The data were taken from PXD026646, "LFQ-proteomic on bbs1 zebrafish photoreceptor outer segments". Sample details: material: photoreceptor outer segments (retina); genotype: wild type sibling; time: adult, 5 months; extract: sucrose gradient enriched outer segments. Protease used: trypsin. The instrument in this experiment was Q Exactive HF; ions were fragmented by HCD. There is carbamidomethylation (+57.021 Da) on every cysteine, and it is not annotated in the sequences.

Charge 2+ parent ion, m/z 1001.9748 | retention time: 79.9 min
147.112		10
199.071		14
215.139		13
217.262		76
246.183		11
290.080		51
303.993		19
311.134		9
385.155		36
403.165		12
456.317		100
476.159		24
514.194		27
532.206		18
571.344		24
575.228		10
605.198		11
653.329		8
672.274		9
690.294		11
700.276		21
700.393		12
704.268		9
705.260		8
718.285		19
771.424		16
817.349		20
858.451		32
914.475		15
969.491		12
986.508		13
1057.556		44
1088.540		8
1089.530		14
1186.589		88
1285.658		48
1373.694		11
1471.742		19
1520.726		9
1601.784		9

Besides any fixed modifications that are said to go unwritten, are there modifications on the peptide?
No modification to report.

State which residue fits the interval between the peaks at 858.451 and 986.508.
The gap equals 128.057 and corresponds to glutamine (Q), which has a residue mass of 128.059.

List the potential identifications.
EICEWVEAQSAEDPLVK, near certain, 99%

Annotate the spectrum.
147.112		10 y1
199.071		14 none
215.139		13 a2
217.262		76 none
246.183		11 y2
290.080		51 internal CE
303.993		19 none
311.134		9 none
385.155		36 b3-H2O
403.165		12 b3
456.317		100 y4
476.159		24 internal CEW
514.194		27 b4-H2O
532.206		18 b4
571.344		24 y5
575.228		10 internal CEWV
605.198		11 none
653.329		8 none
672.274		9 none
690.294		11 a5
700.276		21 b5-H2O
700.393		12 y6
704.268		9 none
705.260		8 none
718.285		19 b5
771.424		16 y7
817.349		20 b6
858.451		32 y8
914.475		15 none
969.491		12 y9-NH3
986.508		13 y9
1057.556		44 y10
1088.540		8 none
1089.530		14 none
1186.589		88 y11
1285.658		48 y12
1373.694		11 none
1471.742		19 y13
1520.726		9 none
1601.784		9 none